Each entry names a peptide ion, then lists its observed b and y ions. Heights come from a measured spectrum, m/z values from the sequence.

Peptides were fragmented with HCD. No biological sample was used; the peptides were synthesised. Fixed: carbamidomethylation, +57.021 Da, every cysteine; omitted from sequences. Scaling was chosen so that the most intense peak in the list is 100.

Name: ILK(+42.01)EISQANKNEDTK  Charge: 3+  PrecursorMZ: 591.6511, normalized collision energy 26
(147.113, 1) <y1>
(227.175, 10) <b2>
(248.160, 15) <y2>
(363.187, 1) <y3>
(397.281, 8) <b3>
(526.324, 3) <b4>
(567.773, 6) <y10²⁺>
(606.273, 2) <y5>
(624.315, 10) <y11²⁺>
(639.408, 1) <b5>
(688.836, 30) <y12²⁺>
(734.368, 1) <y6>
(763.396, 4) <b13²⁺>
(773.889, 100) <y13²⁺>
(830.431, 37) <y14²⁺>
(848.411, 2) <y7>
(919.448, 2) <y8>
(1134.539, 3) <y10>
(1247.623, 1) <y11>

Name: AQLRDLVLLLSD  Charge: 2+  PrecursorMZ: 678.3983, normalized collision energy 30
(134.045, 4) <y1>
(200.103, 3) <b2>
(221.077, 47) <y2>
(334.161, 16) <y3>
(349.203, 1) <b6²⁺>
(398.737, 9) <b7²⁺>
(447.245, 3) <y4>
(455.279, 30) <b8²⁺>
(469.288, 2) <b4>
(511.821, 12) <b9²⁺>
(560.329, 1) <y5>
(584.315, 2) <b5>
(611.880, 2) <b11²⁺>
(697.399, 7) <b6>
(796.468, 45) <b7>
(909.552, 100) <b8>
(1022.636, 97) <b9>
(1135.720, 21) <b10>

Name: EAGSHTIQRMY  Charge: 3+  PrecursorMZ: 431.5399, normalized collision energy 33
(182.081, 22) <y1>
(313.122, 5) <y2>
(469.223, 28) <y3>
(474.740, 36) <y7²⁺>
(518.256, 8) <y8²⁺>
(546.766, 43) <y9²⁺>
(582.285, 11) <y10²⁺>
(597.281, 100) <y4>
(710.365, 61) <y5>
(811.413, 97) <y6>
(948.472, 6) <y7>